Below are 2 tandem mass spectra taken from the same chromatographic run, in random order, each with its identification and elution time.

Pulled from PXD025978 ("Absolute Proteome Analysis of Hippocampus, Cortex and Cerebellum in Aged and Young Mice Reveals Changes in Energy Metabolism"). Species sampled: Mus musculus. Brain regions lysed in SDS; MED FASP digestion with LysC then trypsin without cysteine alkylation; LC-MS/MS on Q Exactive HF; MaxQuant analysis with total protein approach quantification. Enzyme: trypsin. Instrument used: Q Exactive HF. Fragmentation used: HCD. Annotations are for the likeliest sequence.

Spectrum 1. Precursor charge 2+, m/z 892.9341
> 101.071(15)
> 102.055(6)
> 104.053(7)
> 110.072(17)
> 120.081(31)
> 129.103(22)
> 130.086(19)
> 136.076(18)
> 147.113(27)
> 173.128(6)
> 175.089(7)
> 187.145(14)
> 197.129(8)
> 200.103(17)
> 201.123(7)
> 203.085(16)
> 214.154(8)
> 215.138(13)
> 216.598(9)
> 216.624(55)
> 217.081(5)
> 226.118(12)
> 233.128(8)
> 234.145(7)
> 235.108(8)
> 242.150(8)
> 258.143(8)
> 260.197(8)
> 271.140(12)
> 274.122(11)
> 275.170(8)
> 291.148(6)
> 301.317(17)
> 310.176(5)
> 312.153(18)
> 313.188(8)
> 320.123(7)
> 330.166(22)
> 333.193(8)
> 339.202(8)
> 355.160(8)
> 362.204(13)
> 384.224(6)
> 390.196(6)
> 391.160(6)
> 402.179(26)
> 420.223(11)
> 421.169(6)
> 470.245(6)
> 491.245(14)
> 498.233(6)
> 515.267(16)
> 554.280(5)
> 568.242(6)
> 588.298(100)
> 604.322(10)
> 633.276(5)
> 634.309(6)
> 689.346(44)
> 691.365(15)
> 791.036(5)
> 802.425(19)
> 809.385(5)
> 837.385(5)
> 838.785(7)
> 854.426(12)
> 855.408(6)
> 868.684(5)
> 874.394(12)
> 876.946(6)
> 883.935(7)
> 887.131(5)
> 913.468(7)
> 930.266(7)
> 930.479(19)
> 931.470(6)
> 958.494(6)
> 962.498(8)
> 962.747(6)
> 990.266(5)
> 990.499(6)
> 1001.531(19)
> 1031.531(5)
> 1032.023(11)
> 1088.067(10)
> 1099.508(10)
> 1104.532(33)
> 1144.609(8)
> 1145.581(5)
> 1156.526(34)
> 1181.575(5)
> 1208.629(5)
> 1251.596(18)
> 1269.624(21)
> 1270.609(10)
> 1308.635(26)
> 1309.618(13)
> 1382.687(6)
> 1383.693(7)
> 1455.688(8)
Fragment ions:
101.071 immonium Q
102.055 immonium E
120.081 immonium F
129.103 y1-H2O
130.086 y1-NH3
147.113 y1
187.145 a2
197.129 b2-H2O
215.138 b2
234.145 y2
312.153 b3-H2O
313.188 internal-AQI
320.123 internal-DFG
330.166 b3
355.160 internal-PEQ
362.204 y3
421.169 internal-TDFG
491.245 y4
588.298 y5
689.346 y6
802.425 y7
913.468 y8-NH3
930.479 y8
1001.531 y9
1104.532 y10
1251.596 y11
1308.635 y12
1455.688 y13
Ranked matches:
* LTDFGFCAQITPEQSK - 0.99
Recorded at 89.1 min

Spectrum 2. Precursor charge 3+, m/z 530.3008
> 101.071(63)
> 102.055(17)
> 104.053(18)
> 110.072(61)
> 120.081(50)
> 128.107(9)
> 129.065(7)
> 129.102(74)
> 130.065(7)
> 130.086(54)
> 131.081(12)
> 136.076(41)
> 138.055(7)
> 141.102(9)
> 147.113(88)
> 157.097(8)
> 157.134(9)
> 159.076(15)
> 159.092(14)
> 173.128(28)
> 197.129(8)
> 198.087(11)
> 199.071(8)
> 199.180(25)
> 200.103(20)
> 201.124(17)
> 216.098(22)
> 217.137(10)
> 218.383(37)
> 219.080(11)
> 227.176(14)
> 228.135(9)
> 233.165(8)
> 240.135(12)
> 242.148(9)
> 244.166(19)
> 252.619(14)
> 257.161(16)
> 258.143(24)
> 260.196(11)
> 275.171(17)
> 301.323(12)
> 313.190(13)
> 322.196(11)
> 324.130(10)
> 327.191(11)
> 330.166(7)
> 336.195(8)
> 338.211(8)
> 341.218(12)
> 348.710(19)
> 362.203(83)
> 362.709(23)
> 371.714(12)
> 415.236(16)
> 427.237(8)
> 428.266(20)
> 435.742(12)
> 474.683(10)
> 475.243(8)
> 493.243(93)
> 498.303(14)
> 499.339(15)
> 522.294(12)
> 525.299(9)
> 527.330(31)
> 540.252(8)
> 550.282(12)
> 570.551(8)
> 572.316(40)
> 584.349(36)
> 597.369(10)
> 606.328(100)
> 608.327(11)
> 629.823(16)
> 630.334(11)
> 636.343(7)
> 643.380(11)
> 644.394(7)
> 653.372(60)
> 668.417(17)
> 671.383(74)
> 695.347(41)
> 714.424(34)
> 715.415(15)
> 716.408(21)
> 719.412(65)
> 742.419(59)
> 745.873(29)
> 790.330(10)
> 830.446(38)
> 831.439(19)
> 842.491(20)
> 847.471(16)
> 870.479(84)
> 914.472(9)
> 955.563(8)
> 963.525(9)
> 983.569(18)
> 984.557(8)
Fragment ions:
101.071 immonium Q
104.053 immonium M
129.102 y1-H2O
130.086 y1-NH3
131.081 internal-SA-CO
147.113 y1
157.097 internal-VG
159.076 internal-SA
198.087 internal-SQ-H2O
199.180 internal-LL-CO
200.103 internal-AQ
216.098 internal-SQ
219.080 internal-MS
227.176 internal-LL
228.135 internal-AVG
242.148 internal-QL
257.161 y2-H2O
258.143 y2-NH3
275.171 y2
313.190 internal-AQL
327.191 b7-H2O++
336.195 b7++
362.203 y3
362.709 b8-H2O++
371.714 b8++
415.236 y7-H2O++
435.742 b9++
493.243 y4
527.330 b5
572.316 y11-H2O++
584.349 b6
606.328 y5
608.327 y12-NH3++
653.372 b7-H2O
671.383 b7
714.424 a8
719.412 y6
742.419 b8
830.446 y7-NH3
847.471 y7
870.479 b9
955.563 a10
983.569 b10
Ranked matches:
* IRSAVGSAQLLMSQK - 0.99
Recorded at 55.6 min